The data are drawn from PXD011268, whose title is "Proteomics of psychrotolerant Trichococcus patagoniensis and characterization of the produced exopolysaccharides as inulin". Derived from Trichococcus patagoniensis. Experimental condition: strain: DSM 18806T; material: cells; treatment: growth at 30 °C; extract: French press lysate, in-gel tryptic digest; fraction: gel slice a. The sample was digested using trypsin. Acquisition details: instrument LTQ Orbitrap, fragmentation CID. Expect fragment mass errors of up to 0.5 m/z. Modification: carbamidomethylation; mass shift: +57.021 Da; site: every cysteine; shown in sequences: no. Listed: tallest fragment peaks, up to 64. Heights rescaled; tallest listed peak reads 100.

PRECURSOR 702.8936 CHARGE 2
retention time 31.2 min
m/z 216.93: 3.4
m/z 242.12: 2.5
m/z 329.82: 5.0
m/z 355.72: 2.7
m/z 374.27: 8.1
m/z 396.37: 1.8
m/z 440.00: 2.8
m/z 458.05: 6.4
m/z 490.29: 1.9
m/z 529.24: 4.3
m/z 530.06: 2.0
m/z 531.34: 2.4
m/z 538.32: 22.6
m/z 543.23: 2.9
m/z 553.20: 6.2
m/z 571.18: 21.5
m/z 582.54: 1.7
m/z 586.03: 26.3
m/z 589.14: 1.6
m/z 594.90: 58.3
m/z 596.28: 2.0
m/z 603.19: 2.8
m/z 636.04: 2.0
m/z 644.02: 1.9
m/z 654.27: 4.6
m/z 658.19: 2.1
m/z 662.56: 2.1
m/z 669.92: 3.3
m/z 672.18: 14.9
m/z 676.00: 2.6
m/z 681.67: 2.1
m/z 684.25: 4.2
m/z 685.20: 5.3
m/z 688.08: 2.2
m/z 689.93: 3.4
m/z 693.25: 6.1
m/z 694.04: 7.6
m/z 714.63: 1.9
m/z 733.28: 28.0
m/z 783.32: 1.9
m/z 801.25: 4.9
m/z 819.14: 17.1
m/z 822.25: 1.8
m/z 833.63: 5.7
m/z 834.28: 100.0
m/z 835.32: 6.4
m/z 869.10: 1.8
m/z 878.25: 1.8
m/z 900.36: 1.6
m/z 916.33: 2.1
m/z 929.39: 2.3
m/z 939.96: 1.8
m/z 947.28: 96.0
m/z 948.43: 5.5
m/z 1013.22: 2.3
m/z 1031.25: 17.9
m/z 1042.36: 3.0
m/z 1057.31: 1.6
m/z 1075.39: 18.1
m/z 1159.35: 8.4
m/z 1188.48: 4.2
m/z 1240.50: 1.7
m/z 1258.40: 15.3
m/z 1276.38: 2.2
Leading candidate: SEIKITFPDGAVK
Conf.: 0.99
Mods: none; Molecular formula: C64H105N15O20; Monoisotopic mass: 1403.7660 Da; Mass error: +4.7 ppm; Intensity explained: 84%; Bond coverage: 10 of 12; From protein: Threonine--tRNA ligase (thrS, A0A2T5IQX5); Observed mass: 1403.773 Da
Fragment annotation:
* 216.93 = b2
* 329.82 = b3
* 374.27 = y4
* 440.00 = b4-H2O
* 458.05 = b4
* 538.32 = y10^2
* 543.23 = a5
* 553.20 = b5-H2O
* 571.18 = b5
* 586.03 = y6
* 594.90 = y11^2
* 654.27 = b6-H2O
* 672.18 = b6
* 733.28 = y7
* 801.25 = b7-H2O
* 819.14 = b7
* 834.28 = y8
* 835.32 = y8 isotope
* 916.33 = b8
* 929.39 = y9-H2O
* 947.28 = y9
* 948.43 = y9 isotope
* 1013.22 = b9-H2O
* 1031.25 = b9
* 1075.39 = y10
* 1159.35 = b11
* 1188.48 = y11
* 1258.40 = b12